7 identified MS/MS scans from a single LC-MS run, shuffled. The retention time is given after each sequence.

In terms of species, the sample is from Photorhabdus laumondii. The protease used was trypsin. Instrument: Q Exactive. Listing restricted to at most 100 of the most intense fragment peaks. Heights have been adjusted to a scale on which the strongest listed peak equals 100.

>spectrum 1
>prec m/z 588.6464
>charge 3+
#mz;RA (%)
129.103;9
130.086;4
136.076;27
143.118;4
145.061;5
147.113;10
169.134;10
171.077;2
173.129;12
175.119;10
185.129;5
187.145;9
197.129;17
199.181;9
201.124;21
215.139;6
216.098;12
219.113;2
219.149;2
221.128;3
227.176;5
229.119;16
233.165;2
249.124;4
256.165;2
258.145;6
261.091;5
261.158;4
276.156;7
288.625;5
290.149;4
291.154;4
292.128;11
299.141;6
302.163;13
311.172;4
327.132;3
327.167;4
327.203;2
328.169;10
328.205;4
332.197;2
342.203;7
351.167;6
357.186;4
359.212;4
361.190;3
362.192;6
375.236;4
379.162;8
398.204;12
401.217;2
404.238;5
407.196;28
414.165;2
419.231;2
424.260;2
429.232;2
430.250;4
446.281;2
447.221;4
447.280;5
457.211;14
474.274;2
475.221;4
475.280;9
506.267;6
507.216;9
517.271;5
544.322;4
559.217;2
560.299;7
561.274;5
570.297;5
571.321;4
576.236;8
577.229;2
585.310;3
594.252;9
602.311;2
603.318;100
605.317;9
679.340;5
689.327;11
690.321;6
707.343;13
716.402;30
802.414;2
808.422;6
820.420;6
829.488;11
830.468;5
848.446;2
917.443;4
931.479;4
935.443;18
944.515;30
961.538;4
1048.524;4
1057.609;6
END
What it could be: {"SGAYQSLIDILPVMEK": "confident, 99%"}
Assigned peaks: 129.103 (y1-H2O) | 130.086 (y1-NH3) | 136.076 (imm(Y)) | 145.061 (b2) | 147.113 (y1) | 169.134 (PV-CO internal) | 173.129 (SL-CO internal) | 197.129 (PV internal) | 199.181 (LI-CO internal) | 201.124 (SL internal) | 216.098 (b3) | 227.176 (LI internal) | 229.119 (ID internal) | 258.145 (y2-H2O) | 261.091 (ME internal) | 276.156 (y2) | 292.128 (YQ internal) | 302.163 (y5²⁺) | 328.169 (PVM internal) | 342.203 (LID internal) | 351.167 (a4) | 379.162 (b4) | 407.196 (y3) | 429.232 (SLID internal) | 457.211 (PVME internal) | 506.267 (y4) | 507.216 (b5) | 576.236 (b6-H2O) | 577.229 (b6-NH3) | 585.310 (y5-H2O) | 594.252 (b6) | 603.318 (y5) | 679.340 (a7) | 689.327 (b7-H2O) | 690.321 (b7-H2O isotope) | 707.343 (b7) | 716.402 (y6) | 802.414 (b8-H2O) | 820.420 (b8) | 829.488 (y7) | 917.443 (b9-H2O) | 935.443 (b9) | 944.515 (y8) | 1048.524 (b10)
Elution time: 72.5 minutes

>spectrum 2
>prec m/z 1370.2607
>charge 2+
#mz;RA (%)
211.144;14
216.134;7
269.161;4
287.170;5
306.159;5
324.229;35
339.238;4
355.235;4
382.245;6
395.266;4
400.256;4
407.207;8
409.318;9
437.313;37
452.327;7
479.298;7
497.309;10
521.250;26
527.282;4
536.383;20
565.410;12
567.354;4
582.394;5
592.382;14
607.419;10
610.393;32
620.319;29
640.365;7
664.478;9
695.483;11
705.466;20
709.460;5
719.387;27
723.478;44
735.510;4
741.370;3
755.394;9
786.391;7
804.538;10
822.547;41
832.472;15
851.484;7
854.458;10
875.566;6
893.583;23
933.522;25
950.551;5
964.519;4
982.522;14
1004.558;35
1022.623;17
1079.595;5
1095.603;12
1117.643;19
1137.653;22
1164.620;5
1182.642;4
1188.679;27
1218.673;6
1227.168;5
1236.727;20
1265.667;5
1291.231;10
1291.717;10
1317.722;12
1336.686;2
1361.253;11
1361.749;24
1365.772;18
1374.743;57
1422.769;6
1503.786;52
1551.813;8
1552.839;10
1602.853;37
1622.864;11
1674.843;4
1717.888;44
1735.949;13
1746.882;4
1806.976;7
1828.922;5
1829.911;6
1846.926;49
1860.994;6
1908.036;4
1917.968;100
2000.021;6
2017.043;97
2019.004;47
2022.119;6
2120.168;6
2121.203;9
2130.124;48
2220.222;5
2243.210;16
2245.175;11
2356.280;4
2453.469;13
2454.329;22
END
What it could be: {"ASKPLLIVAEDVEGEALATLVVNTMR": "fairly confident, 90%"}
Assigned peaks: 211.144 (PL internal) | 216.134 (SK internal) | 269.161 (b3-H2O) | 287.170 (b3) | 306.159 (y2) | 324.229 (PLL internal) | 339.238 (KPL internal) | 407.207 (y3) | 437.313 (PLLI internal) | 452.327 (KPLL internal) | 479.298 (b5-H2O) | 497.309 (b5) | 521.250 (y4) | 536.383 (PLLIV internal) | 582.394 (a6) | 592.382 (b6-H2O) | 607.419 (PLLIVA internal) | 610.393 (b6) | 620.319 (y5) | 695.483 (a7) | 705.466 (b7-H2O) | 719.387 (y6) | 723.478 (b7) | 804.538 (b8-H2O) | 822.547 (b8) | 832.472 (y7) | 875.566 (b9-H2O) | 893.583 (b9) | 933.522 (y8) | 1004.558 (y9) | 1022.623 (b10) | 1117.643 (y10) | 1137.653 (b11) | 1188.679 (y11) | 1227.168 (y23²⁺) | 1236.727 (b12) | 1317.722 (y12) | 1361.253 (prec-H2O²⁺) | 1361.749 (prec-NH3²⁺) | 1365.772 (b13) | 1374.743 (y13) | 1503.786 (y14) | 1602.853 (y15) | 1622.864 (b16) | 1717.888 (y16) | 1735.949 (b17) | 1806.976 (b18) | 1828.922 (y17-H2O) | 1829.911 (y17-NH3) | 1846.926 (y17) | 1908.036 (b19) | 1917.968 (y18) | 2017.043 (y19) | 2130.124 (y20) | 2243.210 (y21) | 2356.280 (y22)
Elution time: 85.9 minutes

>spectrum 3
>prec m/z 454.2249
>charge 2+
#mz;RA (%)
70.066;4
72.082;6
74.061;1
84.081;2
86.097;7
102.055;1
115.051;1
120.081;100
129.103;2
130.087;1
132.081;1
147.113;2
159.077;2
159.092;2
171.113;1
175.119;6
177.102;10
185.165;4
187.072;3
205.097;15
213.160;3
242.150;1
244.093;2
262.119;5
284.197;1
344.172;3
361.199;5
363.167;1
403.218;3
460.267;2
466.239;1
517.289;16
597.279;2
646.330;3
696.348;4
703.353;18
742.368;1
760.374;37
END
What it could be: {"FGGEGVWR": "confident, 99%"}
Assigned peaks: 72.082 (imm(V)) | 102.055 (imm(E)) | 115.051 (GG internal) | 120.081 (imm(F)) | 159.077 (GE-CO internal) | 159.092 (imm(W)) | 175.119 (y1) | 177.102 (a2) | 187.072 (GE internal) | 205.097 (b2) | 244.093 (GGE internal) | 262.119 (b3) | 344.172 (y2-NH3) | 361.199 (y2) | 460.267 (y3) | 517.289 (y4) | 646.330 (y5) | 703.353 (y6) | 742.368 (y7-H2O) | 760.374 (y7)
Elution time: 29.1 minutes

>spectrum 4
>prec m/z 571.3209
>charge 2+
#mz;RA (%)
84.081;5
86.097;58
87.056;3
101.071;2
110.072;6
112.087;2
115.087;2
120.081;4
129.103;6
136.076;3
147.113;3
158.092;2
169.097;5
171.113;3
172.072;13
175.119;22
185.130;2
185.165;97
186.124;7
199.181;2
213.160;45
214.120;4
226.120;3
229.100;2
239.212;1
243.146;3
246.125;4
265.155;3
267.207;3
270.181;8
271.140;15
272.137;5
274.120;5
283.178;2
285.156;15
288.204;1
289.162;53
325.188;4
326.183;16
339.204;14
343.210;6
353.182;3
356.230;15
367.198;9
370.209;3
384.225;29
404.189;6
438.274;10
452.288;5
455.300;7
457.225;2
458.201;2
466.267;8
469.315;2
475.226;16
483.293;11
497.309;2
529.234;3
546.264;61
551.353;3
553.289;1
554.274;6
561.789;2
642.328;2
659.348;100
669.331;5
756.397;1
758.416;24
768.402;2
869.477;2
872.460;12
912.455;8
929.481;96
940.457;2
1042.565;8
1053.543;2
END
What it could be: {"VLGNVIAADNR": "confident, 99%"}
Assigned peaks: 86.097 (imm(L/I)) | 87.056 (imm(N)) | 112.087 (imm(R-NH3)) | 158.092 (y1-NH3) | 171.113 (LG internal) | 172.072 (GN internal) | 175.119 (y1) | 185.130 (IA internal) | 185.165 (a2) | 186.124 (NV-CO internal) | 213.160 (b2) | 214.120 (NV internal) | 270.181 (b3) | 271.140 (GNV internal) | 272.137 (y2-NH3) | 285.156 (LGN internal) | 289.162 (y2) | 356.230 (a4) | 367.198 (b4-NH3) | 384.225 (b4) | 404.189 (y3) | 455.300 (a5) | 458.201 (y4-NH3) | 466.267 (b5-NH3) | 475.226 (y4) | 483.293 (b5) | 529.234 (y5-NH3) | 546.264 (y5) | 642.328 (y6-NH3) | 659.348 (y6) | 758.416 (y7) | 872.460 (y8) | 912.455 (y9-NH3) | 929.481 (y9) | 1042.565 (y10)
Elution time: 27.0 minutes

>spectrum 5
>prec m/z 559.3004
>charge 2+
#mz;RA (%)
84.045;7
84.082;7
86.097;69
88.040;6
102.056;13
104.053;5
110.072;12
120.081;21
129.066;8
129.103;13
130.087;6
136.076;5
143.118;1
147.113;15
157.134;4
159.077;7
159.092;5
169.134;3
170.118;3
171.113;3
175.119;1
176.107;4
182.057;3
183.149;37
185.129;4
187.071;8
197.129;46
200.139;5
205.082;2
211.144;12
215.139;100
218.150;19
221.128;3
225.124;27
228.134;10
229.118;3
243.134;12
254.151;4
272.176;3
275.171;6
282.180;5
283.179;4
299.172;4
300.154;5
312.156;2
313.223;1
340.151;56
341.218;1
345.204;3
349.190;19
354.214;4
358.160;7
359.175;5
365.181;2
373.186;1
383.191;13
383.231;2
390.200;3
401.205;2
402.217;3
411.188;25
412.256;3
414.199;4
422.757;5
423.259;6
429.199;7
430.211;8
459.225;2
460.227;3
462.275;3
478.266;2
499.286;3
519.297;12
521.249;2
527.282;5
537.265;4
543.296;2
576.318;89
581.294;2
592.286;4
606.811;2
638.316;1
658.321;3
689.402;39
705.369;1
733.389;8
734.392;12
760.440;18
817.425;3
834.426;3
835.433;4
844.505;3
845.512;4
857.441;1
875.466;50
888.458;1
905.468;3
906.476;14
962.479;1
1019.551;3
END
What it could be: {"EIDALGGLMAK": "confident, 99%"}
Assigned peaks: 84.045 (imm(E-H2O)) | 84.082 (imm(K-NH3)) | 86.097 (imm(L/I)) | 88.040 (imm(D)) | 102.056 (a1) | 104.053 (imm(M)) | 129.103 (y1-H2O) | 130.087 (y1-NH3) | 143.118 (LG-CO internal) | 147.113 (y1) | 157.134 (AL-CO internal) | 159.077 (DA-CO internal) | 171.113 (LG internal) | 185.129 (AL internal) | 187.071 (DA internal) | 200.139 (y2-H2O) | 215.139 (a2) | 218.150 (y2) | 225.124 (b2-H2O) | 228.134 (LGG internal) | 229.118 (ID internal) | 243.134 (b2) | 299.172 (ALGG internal) | 300.154 (IDA internal) | 340.151 (b3-H2O) | 341.218 (LGGL internal) | 345.204 (y7²⁺) | 349.190 (y3) | 358.160 (b3) | 359.175 (GGLM internal) | 373.186 (GLMA internal) | 401.205 (a4) | 411.188 (b4-H2O) | 429.199 (b4) | 462.275 (y4) | 519.297 (y5) | 576.318 (y6) | 581.294 (b6-H2O) | 638.316 (b7-H2O) | 689.402 (y7) | 760.440 (y8) | 875.466 (y9)
Elution time: 46.4 minutes

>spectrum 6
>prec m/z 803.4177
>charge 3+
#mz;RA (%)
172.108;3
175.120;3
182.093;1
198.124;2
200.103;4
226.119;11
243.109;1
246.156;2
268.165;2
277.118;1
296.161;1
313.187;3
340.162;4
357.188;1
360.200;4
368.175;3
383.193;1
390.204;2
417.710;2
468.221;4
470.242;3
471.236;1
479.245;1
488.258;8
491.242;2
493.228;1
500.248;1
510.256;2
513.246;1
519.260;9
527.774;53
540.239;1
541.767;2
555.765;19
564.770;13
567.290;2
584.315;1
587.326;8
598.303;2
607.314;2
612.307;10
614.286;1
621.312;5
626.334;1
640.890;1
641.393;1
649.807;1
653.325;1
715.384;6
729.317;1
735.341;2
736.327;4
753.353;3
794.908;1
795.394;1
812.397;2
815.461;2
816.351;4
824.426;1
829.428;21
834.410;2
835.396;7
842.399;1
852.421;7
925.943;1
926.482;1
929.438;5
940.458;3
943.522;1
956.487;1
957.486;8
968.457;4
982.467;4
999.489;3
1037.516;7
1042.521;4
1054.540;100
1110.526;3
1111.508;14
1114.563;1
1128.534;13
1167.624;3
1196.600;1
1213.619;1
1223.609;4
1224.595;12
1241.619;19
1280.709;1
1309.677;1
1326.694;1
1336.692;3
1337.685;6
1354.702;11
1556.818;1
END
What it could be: {"QAISSEHVFELIPQNQVQNAR": "confident, 99%"}
Assigned peaks: 172.108 (a2) | 175.120 (y1) | 182.093 (b2-H2O) | 198.124 (PQ-CO internal) | 200.103 (b2) | 226.119 (PQ internal) | 243.109 (QN internal) | 246.156 (y2) | 277.118 (FE internal) | 296.161 (b3-NH3) | 313.187 (b3) | 340.162 (PQN internal) | 360.200 (y3) | 368.175 (b7-H2O²⁺) | 383.193 (b4-NH3) | 390.204 (FEL internal) | 417.710 (b8-H2O²⁺) | 468.221 (PQNQ internal) | 470.242 (y4-H2O) | 471.236 (y4-NH3) | 479.245 (y8²⁺) | 488.258 (y4) | 491.242 (b9-H2O²⁺) | 500.248 (b9²⁺) | 513.246 (EHVF internal) | 519.260 (y9-NH3²⁺) | 527.774 (y9²⁺) | 555.765 (b10-H2O²⁺) | 564.770 (b10²⁺) | 567.290 (PQNQV internal) | 584.315 (y10²⁺) | 587.326 (y5) | 612.307 (b11-H2O²⁺) | 621.312 (b11²⁺) | 715.384 (y6) | 735.341 (b7-H2O) | 736.327 (b7-NH3) | 753.353 (b7) | 812.397 (y7-NH3) | 824.426 (a8) | 829.428 (y7) | 834.410 (b8-H2O) | 835.396 (b8-NH3) | 852.421 (b8) | 940.458 (y8-NH3) | 957.486 (y8) | 982.467 (b9-NH3) | 999.489 (b9) | 1037.516 (y9-NH3) | 1054.540 (y9) | 1110.526 (b10-H2O) | 1111.508 (b10-NH3) | 1128.534 (b10) | 1167.624 (y10) | 1213.619 (a11) | 1223.609 (b11-H2O) | 1224.595 (b11-NH3) | 1241.619 (b11) | 1280.709 (y11) | 1326.694 (a12) | 1336.692 (b12-H2O) | 1337.685 (b12-NH3) | 1354.702 (b12) | 1556.818 (y13)
Elution time: 46.1 minutes

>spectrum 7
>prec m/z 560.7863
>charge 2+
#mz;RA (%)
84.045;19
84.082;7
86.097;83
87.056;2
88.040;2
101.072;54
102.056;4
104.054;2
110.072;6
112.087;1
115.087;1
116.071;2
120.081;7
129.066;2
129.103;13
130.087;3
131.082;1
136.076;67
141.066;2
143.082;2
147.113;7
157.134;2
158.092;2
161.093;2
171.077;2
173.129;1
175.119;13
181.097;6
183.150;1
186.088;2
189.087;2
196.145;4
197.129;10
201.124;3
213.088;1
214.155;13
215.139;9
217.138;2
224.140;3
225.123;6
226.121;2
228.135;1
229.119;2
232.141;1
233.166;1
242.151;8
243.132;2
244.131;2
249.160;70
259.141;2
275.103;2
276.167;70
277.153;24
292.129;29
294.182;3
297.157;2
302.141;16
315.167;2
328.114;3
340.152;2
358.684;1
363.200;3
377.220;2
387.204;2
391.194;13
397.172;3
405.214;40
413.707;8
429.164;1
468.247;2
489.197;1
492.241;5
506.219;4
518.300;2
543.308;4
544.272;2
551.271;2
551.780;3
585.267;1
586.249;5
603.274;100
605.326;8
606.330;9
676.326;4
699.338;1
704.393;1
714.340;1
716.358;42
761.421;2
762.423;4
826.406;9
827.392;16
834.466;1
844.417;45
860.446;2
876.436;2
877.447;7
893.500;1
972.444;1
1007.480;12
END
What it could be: {"LM[Oxidation]LDLGGETR": "fairly confident, 95%"}
Assigned peaks: 84.045 (imm(E-H2O)) | 86.097 (imm(L/I)) | 88.040 (imm(D)) | 102.056 (imm(E)) | 104.054 (imm(M)) | 112.087 (imm(R-NH3)) | 158.092 (y1-NH3) | 175.119 (y1) | 197.129 (b2-CH4SO) | 228.135 (LGG internal) | 259.141 (y2-NH3) | 276.167 (y2) | 387.204 (y3-H2O) | 405.214 (y3) | 551.780 (prec-H2O²⁺) | 716.358 (b7) | 827.392 (b8-H2O) | 860.446 (y8) | 1007.480 (y9)
Elution time: 26.8 minutes